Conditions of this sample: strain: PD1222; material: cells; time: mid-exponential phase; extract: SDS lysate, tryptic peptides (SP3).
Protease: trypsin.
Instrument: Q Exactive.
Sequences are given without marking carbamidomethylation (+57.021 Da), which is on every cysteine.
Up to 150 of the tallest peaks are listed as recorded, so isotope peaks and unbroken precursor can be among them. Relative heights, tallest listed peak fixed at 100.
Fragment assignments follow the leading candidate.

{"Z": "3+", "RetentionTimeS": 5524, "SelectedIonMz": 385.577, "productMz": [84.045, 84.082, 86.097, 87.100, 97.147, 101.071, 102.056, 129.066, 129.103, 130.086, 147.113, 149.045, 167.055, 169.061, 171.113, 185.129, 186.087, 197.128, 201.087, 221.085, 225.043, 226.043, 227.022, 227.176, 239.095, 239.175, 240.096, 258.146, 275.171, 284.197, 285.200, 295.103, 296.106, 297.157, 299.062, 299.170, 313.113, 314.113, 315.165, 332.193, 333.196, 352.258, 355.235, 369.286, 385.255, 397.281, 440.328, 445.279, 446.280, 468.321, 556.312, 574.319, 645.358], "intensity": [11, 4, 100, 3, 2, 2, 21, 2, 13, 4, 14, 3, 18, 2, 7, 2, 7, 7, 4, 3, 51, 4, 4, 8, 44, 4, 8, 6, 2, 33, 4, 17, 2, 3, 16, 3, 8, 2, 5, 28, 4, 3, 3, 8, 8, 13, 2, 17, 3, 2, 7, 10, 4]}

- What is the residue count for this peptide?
  11 amino acid residues.

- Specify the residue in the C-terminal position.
  The residue is lysine (K).

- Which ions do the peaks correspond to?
  84.045 imm. E-H2O, 84.082 imm. K-NH3, 86.097 imm. L/I, 87.100 imm. L/I isotope, 101.071 imm. Q, 102.056 imm. E, 129.103 y1-H2O, 130.086 y1-NH3, 147.113 y1, 171.113 b2, 185.129 LA internal, 186.087 GQ internal, 201.087 AE internal, 227.176 LL internal, 258.146 y2-NH3, 275.171 y2, 284.197 b3, 285.200 b3 isotope, 299.170 IGQ internal, 315.165 y3-NH3, 332.193 y3, 333.196 y3 isotope, 369.286 a4, 397.281 b4, 445.279 y4, 446.280 y4 isotope, 556.312 y5-H2O, 574.319 y5, 645.358 y6

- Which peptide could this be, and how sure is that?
  LGLLLAEIGQK
Match probability: 99%

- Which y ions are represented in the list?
  y1, y2, y3, y4, y5 and y6.

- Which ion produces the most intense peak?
  Peak m/z 86.097 -> imm. L/I: the immonium ion of leucine or isoleucine.

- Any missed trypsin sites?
  None present.